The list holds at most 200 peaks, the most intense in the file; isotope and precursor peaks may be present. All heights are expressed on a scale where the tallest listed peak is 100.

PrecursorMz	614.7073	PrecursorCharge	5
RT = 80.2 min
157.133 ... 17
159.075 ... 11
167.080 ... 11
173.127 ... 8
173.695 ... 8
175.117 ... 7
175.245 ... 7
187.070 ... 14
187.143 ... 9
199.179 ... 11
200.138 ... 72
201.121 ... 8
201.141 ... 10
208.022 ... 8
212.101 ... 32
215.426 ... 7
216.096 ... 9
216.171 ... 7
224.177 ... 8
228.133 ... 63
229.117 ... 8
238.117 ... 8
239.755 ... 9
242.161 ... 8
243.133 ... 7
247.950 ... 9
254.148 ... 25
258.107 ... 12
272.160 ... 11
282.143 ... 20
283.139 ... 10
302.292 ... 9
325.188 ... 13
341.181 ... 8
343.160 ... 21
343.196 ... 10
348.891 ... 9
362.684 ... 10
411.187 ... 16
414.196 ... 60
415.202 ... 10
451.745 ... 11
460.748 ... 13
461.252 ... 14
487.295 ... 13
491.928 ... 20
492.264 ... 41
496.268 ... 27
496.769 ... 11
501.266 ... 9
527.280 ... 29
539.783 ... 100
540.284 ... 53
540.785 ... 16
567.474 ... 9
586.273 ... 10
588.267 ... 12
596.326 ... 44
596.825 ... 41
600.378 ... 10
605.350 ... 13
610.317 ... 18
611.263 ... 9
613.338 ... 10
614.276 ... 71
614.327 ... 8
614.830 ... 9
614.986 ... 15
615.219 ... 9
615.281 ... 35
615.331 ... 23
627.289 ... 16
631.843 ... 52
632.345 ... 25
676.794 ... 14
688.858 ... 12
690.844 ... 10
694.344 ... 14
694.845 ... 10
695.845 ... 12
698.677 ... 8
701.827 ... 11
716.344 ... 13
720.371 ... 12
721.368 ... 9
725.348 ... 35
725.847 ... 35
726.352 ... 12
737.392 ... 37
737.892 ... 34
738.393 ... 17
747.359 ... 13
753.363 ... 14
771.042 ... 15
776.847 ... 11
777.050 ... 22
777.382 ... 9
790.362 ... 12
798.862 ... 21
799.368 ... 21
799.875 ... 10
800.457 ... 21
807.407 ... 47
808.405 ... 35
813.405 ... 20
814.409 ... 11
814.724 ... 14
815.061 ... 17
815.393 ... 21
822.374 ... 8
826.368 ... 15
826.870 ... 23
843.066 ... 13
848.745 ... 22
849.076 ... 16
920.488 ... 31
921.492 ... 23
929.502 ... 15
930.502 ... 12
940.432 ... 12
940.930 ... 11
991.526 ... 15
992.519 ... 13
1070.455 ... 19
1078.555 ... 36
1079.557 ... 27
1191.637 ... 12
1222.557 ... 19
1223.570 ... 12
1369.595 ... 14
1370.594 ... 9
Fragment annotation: 492.26 = y4 | 605.35 = y5 | 720.37 = y6 | 807.41 = y7 | 920.49 = y8 | 460.75 = y8++ | 991.53 = y9 | 496.27 = y9++ | 1078.56 = y10 | 539.78 = y10++ | 1191.64 = y11 | 596.33 = y11++ | 631.84 = y12++ | 688.86 = y13++ | 737.39 = y14++ | 491.93 = y14+++ | 814.72 = y23+++ | 228.13 = b2 | 343.16 = b3 | 414.20 = b4 | 527.28 = b5 | 813.41 = b8 | 610.32 = b12++ | 725.35 = b14++ | 798.86 = b15++ | 451.75 = y8-H2O++ | 716.34 = b14-H2O++ | 200.14 = a2 | 159.08 = int. SA | 173.13 = int. LS-CO | 187.07 = int. AD | 201.12 = int. LS | 212.10 = int. PN | 216.10 = int. TN | 229.12 = int. DL | 254.15 = int. ALS-H2O | 258.11 = int. ADA | 272.16 = int. ALS | 283.14 = int. PNA | 343.20 = int. ALSA | 201.14 = a2 M+1 | 415.20 = b4 M+1 | 461.25 = y8++ M+1 | 496.77 = y9++ M+1 | 540.28 = y10++ M+1 | 540.79 = y10++ M+2 | 596.83 = y11++ M+1 | 632.35 = y12++ M+1 | 721.37 = y6 M+1 | 725.85 = b14++ M+1 | 726.35 = b14++ M+2 | 737.89 = y14++ M+1 | 738.39 = y14++ M+2 | 799.37 = b15++ M+1 | 799.88 = b15++ M+2 | 808.41 = y7 M+1 | 814.41 = b8 M+1 | 815.06 = y23+++ M+1 | 815.39 = y23+++ M+2 | 921.49 = y8 M+1 | 1079.56 = y10 M+1
Ranked matches: {"[+57.0215]-VADALTNAVAHVDDM[+15.9949]PNALSALSDLHAHK": 0.70, "[+57.0215]-VADALTNAVAH[+15.9949]VDDMPNALSALSDLHAHK": 0.05}
Neutral mass: 3068.500 Da

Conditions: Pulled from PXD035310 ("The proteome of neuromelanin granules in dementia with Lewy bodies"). The sample originates from Homo sapiens. Enzyme: trypsin. Spectra were recorded on Orbitrap Fusion Lumos using HCD fragmentation.